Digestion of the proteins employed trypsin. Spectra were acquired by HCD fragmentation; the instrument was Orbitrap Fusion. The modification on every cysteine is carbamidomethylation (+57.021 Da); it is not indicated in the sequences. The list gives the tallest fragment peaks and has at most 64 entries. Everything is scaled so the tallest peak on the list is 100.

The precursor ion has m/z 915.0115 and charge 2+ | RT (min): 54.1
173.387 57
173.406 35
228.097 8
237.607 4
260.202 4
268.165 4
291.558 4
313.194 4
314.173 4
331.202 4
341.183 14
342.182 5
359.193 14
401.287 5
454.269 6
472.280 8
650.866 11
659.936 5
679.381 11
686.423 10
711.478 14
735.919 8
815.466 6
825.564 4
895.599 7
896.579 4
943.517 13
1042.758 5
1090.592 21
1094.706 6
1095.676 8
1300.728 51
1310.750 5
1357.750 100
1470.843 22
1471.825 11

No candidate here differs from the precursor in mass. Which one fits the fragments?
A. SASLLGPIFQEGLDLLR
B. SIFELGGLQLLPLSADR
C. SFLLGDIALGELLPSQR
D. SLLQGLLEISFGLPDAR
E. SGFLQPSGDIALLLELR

Candidate A.

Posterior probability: 99%
Peak labels: {"228.10": "b3-H2O", "268.17": "internal LGP", "341.18": "b4-H2O", "359.19": "b4", "401.29": "y3", "454.27": "b5-H2O", "472.28": "b5", "650.87": "y11²⁺", "679.38": "y12²⁺", "686.42": "y6", "735.92": "y13²⁺", "815.47": "y7", "943.52": "y8", "1090.59": "y9", "1300.73": "y11", "1357.75": "y12", "1470.84": "y13"}